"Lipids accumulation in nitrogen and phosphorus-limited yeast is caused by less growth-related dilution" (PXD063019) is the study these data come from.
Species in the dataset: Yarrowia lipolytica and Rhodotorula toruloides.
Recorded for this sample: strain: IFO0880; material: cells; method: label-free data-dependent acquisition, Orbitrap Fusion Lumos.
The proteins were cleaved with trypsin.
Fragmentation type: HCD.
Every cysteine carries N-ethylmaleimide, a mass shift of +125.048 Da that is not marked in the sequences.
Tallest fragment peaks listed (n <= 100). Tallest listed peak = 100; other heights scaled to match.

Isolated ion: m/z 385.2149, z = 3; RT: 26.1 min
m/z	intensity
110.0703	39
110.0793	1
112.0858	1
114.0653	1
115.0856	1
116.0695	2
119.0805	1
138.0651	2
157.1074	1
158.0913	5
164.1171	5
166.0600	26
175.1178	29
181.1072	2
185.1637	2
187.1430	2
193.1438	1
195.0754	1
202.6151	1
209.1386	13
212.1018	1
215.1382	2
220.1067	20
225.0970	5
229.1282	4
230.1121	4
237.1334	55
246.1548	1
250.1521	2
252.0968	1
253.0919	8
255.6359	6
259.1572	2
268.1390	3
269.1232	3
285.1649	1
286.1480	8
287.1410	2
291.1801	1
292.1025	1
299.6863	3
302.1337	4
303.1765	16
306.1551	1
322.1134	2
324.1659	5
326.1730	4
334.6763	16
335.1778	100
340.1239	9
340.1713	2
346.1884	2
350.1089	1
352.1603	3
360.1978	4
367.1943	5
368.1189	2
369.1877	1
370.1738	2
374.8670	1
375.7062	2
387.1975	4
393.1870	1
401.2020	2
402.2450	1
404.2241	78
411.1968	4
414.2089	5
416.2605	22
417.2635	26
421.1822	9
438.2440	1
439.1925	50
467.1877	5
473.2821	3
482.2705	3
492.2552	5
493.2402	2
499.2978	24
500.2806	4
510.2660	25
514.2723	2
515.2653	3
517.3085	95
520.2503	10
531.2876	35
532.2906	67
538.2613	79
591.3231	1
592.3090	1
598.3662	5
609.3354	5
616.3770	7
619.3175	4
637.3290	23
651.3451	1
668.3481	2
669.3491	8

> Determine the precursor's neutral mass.
That works out to 1152.623 Da: (m/z − 1.00728) × 3.

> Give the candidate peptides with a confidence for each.
VHSDVVLTQR (0.99)

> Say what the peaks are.
| m/z | ion |
|---|---|
| 175.1178 | y1+ +R |
| 303.1765 | y2+ +Q |
| 404.2241 | y3+ +T |
| 202.6151 | y3++ |
| 517.3085 | y4+ +L |
| 259.1572 | y4++ |
| 616.3770 | y5+ +V |
| 237.1334 | b2+ +VH |
| 324.1659 | b3+ +S |
| 439.1925 | b4+ +D |
| 538.2613 | b5+ +V |
| 637.3290 | b6+ +V |
| 375.7062 | b7++ +L |
| 157.1074 | y1-H2O+ |
| 158.0913 | y1-NH3+ |
| 285.1649 | y2-H2O+ |
| 286.1480 | y2-NH3+ |
| 387.1975 | y3-NH3+ |
| 499.2978 | y4-H2O+ |
| 500.2806 | y4-NH3+ |
| 250.1521 | y4-H2O++ |
| 598.3662 | y5-H2O+ |
| 299.6863 | y5-H2O++ |
| 306.1551 | b3-H2O+ |
| 421.1822 | b4-H2O+ |
| 520.2503 | b5-H2O+ |
| 619.3175 | b6-H2O+ |
| 209.1386 | a2+ |
| 411.1968 | a4+ |
| 510.2660 | a5+ |
| 609.3354 | a6+ |
| 187.1430 | int(LT-CO) |
| 212.1018 | int(TQ-H2O) |
| 215.1382 | int(LT) |
| 225.0970 | int(HS) |
| 230.1121 | int(TQ) |
| 302.1337 | int(SDV) |
| 322.1134 | int(HSD-H2O) |
| 340.1239 | int(HSD) |
| 401.2020 | int(SDVV) |
| 110.0703 | imm. H |
| 112.0858 | imm. R-NH3 |

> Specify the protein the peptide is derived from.
Aminopeptidase (RHTO0S_03e05908g, A0A061AS54, Rhodotorula toruloides), residues 572 to 581 (not unique: other genes encoding it, 2).